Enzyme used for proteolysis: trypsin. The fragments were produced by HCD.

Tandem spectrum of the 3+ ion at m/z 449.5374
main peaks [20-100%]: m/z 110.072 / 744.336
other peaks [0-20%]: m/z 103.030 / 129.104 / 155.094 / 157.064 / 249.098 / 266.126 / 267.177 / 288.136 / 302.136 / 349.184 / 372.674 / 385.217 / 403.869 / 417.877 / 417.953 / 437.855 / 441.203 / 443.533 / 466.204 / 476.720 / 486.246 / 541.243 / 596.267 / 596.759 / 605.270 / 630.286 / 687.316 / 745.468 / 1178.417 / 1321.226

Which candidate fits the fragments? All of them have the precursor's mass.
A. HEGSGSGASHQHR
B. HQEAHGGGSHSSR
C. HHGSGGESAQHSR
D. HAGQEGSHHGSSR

Answer: B

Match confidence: high, 99%
Assigned peaks:
349.184: y3
486.246: y4
630.286: y6
687.316: y7
744.336: y8
372.674: y8++
441.203: y9++
476.720: y10++
541.243: y11++
605.270: y12++
266.126: b2
466.204: b4
302.136: b5++
596.267: y12-H2O++
596.759: y12-NH3++
249.098: b2-NH3
443.533: precursor-H2O+++
110.072: imm(H)